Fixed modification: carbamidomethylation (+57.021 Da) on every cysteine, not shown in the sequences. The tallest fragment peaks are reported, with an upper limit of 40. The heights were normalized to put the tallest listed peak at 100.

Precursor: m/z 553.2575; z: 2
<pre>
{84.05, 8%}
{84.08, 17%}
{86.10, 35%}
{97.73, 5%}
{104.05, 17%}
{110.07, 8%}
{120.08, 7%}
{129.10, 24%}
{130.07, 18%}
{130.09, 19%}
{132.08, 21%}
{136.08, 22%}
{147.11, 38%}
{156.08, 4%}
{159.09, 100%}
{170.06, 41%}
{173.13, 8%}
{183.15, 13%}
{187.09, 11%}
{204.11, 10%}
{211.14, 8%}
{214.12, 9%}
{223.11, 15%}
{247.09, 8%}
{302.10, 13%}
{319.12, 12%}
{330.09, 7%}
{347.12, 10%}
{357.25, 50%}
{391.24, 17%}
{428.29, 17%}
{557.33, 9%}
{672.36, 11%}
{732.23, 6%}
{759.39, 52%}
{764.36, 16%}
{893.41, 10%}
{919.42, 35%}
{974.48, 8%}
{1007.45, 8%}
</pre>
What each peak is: 84.05 -> imm. E-H2O, 84.08 -> imm. K-NH3, 86.10 -> imm. L/I, 129.10 -> y1-H2O, 130.09 -> y1-NH3, 147.11 -> y1, 159.09 -> imm. W, 183.15 -> internal-PI-CO, 211.14 -> internal-PI, 319.12 -> a2, 347.12 -> b2, 357.25 -> y3, 428.29 -> y4, 557.33 -> y5, 672.36 -> y6, 759.39 -> y7, 919.42 -> y8
Peptide candidates:
1) WCSDEAPIK [confident]
Modified residues: only the fixed ones
Chemical formula: C48H72N12O16S
Bonds covered: 7 of 8
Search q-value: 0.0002
Protein: ADF-H domain-containing protein (NEMVEDRAFT_v1g236760, A7RYS8)
Residues: 106-114

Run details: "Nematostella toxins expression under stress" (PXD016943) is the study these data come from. Source organism: Nematostella vectensis. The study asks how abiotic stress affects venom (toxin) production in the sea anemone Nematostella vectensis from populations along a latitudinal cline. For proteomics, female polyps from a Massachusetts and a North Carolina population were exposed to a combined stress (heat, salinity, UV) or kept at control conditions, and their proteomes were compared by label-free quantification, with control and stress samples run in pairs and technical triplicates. Experimental condition: material: whole polyps (3 females pooled); strain: North Carolina population; treatment: control (20 °C, normal conditions). The protease used was trypsin. Instrument: Q Exactive, HCD.